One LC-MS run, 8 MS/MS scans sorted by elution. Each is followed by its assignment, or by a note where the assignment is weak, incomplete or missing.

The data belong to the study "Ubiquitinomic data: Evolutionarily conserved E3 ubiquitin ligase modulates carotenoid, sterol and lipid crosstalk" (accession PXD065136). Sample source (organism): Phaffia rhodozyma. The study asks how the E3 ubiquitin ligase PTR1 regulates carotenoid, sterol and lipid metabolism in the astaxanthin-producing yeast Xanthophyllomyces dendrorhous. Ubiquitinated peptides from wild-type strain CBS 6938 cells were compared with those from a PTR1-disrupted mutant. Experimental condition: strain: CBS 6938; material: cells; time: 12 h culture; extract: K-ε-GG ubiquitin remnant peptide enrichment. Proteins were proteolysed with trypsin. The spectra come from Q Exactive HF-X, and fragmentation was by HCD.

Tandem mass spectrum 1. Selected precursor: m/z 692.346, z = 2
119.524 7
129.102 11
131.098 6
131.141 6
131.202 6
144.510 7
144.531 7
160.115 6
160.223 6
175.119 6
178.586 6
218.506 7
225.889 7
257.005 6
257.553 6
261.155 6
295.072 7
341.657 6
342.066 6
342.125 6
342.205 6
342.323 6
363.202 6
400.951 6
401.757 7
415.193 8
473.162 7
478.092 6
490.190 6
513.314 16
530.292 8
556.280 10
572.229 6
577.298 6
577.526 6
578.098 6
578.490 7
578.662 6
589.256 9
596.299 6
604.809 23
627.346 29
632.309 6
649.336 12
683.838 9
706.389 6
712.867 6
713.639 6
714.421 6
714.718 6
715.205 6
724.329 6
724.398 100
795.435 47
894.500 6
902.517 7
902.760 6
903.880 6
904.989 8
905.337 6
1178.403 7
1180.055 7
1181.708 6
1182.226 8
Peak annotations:
y1-18	129.102
y2	261.155
int APPP	363.202
int SNNV	415.193
b5-17	473.162
b5	490.190
y5	530.292
b6-17	572.229
b6	589.256
y6	627.346
prec-17^2+	683.838
y7-18	706.389
y7	724.398
y8	795.435
y9	894.500
Proposed sequence: SSSNNVAPPPATNK
How sure: 0.90
Lower-ranked matches: none close

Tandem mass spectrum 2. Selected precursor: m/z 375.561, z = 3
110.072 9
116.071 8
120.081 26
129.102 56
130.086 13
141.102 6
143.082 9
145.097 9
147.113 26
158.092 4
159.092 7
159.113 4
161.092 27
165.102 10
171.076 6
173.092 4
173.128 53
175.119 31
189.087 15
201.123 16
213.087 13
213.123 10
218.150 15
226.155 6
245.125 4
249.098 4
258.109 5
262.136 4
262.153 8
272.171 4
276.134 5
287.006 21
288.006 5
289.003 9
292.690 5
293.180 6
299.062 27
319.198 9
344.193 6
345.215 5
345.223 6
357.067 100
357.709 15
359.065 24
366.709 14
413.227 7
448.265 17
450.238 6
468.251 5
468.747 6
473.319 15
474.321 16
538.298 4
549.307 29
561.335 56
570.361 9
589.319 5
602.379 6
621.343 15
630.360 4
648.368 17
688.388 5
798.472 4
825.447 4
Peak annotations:
y2-17^2+	116.071
y1-18	129.102
y1-17	130.086
y1	147.113
b2-17	213.123
y3	345.215
y8^2+	448.265
y5	570.361
y7	798.472
Proposed sequence: TKPDLPKPTK
How sure: 0.90
Lower-ranked matches: none close

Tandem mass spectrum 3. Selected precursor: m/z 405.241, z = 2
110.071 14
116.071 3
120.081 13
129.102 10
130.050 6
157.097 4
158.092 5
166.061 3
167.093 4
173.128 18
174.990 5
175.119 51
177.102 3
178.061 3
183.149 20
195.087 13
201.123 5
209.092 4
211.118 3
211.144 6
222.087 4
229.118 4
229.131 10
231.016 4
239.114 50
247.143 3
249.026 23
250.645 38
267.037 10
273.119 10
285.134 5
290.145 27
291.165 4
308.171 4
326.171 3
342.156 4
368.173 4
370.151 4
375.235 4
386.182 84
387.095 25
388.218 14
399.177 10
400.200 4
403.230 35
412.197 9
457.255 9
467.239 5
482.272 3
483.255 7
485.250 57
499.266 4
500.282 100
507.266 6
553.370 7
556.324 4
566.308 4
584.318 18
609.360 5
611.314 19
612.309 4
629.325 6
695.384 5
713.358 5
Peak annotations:
imm. F	120.081
y1-18	129.102
a2	173.128
b2	201.123
y5	609.360
Proposed sequence: SIFLTTK
How sure: 0.60
Lower-ranked matches: none close
Probable co-eluting peptide: THFVVEPIDR (3+, m/z 404.88): y1 175.119, b2 239.114, y2 290.145, b3 386.182, y3 403.230, b4 485.250, y4 500.282, b5 584.318, y5 629.325, b6 713.358

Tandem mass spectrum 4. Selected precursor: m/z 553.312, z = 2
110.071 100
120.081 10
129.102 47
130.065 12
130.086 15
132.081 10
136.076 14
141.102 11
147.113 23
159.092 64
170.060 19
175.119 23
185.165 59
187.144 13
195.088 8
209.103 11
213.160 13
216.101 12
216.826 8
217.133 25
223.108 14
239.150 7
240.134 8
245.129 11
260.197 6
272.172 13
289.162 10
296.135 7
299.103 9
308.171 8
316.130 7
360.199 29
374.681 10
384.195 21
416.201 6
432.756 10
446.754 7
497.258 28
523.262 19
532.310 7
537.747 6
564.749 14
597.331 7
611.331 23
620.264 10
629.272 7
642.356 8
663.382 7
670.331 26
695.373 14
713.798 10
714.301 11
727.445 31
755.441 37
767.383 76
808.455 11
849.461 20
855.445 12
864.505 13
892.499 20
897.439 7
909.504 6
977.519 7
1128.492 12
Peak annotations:
imm. F	120.081
y1-18	129.102
y1-17	130.086
y1	147.113
imm. W	159.092
b2-18	239.150
b2-17	240.134
y2	260.197
y5	663.382
y6	849.461
y7	977.519
Proposed sequence: KQWFQQIK
How sure: 0.90
Lower-ranked matches: none close
Probable co-eluting peptide: ISRPTSLHPFNAYR (3+, m/z 553.63): y1 175.119, y4 523.262, b6 642.356, y5 670.331, b7 755.441, y6 767.383, b8 892.499

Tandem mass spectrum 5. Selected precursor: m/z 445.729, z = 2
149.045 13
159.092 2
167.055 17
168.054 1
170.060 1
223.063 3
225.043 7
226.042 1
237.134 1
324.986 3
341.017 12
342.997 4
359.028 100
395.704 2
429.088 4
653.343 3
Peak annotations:
imm. W	159.092
Proposed sequence: WAASAWAK
How sure: 0.60
Lower-ranked matches: none close

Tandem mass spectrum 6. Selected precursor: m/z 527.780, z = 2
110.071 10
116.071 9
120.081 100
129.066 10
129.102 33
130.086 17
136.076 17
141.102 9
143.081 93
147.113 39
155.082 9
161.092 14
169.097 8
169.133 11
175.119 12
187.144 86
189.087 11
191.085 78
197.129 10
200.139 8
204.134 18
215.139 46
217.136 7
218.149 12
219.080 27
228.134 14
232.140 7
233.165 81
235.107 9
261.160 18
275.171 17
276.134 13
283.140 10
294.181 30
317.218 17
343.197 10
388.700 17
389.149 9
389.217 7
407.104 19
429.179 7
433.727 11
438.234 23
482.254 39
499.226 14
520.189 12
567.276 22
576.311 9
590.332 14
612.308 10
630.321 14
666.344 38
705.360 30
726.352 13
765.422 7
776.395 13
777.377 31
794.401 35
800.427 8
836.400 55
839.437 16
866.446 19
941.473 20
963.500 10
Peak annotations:
imm. F	120.081
y1-18	129.102
y1-17	130.086
imm. Y	136.076
y1	147.113
y2	204.134
a2	233.165
b2	261.160
y3	275.171
y7-18^2+	388.700
b3	389.217
y4	438.234
y5	567.276
y6	666.344
y7-18	776.395
y7-17	777.377
y7	794.401
y8	941.473
Proposed sequence: IFQVEYAGK
How sure: 0.99
Lower-ranked matches: none close
Probable co-eluting peptide: SMMDC[Carbamidomethyl]IVAK (2+, m/z 527.74): y2 218.149, b2 219.080, y3 317.218, y5 590.332, y6 705.360, y7 836.400

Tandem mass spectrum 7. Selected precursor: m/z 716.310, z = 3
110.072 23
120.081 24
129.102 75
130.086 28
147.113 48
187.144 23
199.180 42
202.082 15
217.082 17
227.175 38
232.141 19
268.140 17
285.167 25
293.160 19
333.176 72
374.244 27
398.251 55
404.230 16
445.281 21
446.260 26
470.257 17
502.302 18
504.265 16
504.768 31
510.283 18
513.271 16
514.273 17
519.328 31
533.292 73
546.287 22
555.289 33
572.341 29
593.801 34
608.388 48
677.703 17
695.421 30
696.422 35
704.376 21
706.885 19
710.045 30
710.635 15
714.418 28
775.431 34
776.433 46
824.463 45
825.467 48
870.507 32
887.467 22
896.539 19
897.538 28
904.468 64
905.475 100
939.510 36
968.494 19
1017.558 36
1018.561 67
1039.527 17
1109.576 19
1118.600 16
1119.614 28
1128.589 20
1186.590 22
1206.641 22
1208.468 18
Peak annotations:
imm. H	110.072
imm. F	120.081
y1-18	129.102
y1-17	130.086
y1	147.113
prec-17^3+	710.635
y10	1208.468
Proposed sequence: KMEVWQHGTYTC[Carbamidomethyl]DFC[Carbamidomethyl]GK
How sure: 0.60
Lower-ranked matches: none close

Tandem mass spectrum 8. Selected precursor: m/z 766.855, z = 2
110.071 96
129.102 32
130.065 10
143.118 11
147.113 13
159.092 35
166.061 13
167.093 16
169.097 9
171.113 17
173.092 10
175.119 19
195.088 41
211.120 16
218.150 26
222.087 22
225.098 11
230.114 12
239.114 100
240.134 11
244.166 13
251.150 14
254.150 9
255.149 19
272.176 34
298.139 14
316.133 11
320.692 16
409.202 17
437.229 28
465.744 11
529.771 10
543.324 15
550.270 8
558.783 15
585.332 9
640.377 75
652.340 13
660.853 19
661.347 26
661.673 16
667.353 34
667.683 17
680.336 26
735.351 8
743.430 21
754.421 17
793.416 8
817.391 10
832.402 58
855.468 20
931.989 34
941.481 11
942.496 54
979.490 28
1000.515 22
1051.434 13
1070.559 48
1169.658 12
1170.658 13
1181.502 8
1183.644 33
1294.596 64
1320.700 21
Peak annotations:
imm. H	110.071
y1-18	129.102
y1	147.113
a2	211.120
b2	239.114
y2	244.166
int PSM	316.133
y6	735.351
y7	832.402
y11	1294.596
Proposed sequence: THPSMFPPSC[Carbamidomethyl]FPK
How sure: 0.99
Lower-ranked matches: none close
Probable co-eluting peptide: WLHSDQLVHLQSTNPPTAVR (3+, m/z 767.07): y1 175.119, b3 437.229, y5 543.324, y6 640.377, y7 754.421, y8 855.468, y9 942.496, y10 1070.559, y11 1183.644, y12 1320.700